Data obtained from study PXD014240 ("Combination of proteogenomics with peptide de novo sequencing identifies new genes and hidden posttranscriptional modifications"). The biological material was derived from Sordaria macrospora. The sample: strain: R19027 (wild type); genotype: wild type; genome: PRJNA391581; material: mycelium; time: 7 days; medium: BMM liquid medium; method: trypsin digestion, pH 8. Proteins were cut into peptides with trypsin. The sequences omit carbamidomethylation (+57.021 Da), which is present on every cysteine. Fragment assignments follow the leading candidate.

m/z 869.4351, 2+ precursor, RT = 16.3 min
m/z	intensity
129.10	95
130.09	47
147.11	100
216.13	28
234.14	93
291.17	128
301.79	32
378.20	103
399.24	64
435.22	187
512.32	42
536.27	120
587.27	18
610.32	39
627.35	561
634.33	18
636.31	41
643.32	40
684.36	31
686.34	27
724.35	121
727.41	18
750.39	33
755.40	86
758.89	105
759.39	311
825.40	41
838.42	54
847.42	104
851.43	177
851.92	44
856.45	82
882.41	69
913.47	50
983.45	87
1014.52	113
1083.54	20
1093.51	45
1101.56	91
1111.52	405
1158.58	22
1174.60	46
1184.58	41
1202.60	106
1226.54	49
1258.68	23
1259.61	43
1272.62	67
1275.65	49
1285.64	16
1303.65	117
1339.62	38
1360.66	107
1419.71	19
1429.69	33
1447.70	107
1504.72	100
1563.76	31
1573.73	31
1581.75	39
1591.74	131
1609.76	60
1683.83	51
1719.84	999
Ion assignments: 147.11 is y1; 234.14 is y2; 291.17 is y3; 378.20 is y4; 435.22 is y5; 536.27 is y6; 724.35 is y8; 825.40 is y9; 882.41 is y10; 983.45 is y11; 1111.52 is y13; 1226.54 is y14; 1339.62 is y15; 1581.75 is y17; 399.24 is b3; 512.32 is b4; 627.35 is b5; 684.36 is b6; 755.40 is b7; 856.45 is b8; 913.47 is b9; 1014.52 is b10; 1101.56 is b11; 1202.60 is b12; 1303.65 is b13; 1360.66 is b14; 1447.70 is b15; 1504.72 is b16; 1591.74 is b17; 129.10 is y1-H2O; 130.09 is y1-NH3; 216.13 is y2-H2O; 1093.51 is y13-H2O; 1563.76 is y17-H2O; 610.32 is b5-NH3; 1083.54 is b11-H2O; 1184.58 is b12-H2O; 1285.64 is b13-H2O; 643.32 is b13-H2O++; 1429.69 is b15-H2O; 1573.73 is b17-H2O; 727.41 is a7; 1174.60 is a12; 1275.65 is a13; 1419.71 is a15
Plausible peptides:
- RLEIDGATGTSTTGSGSK [99%]
Cleavages seen: 16 of 17
Organism: Sordaria macrospora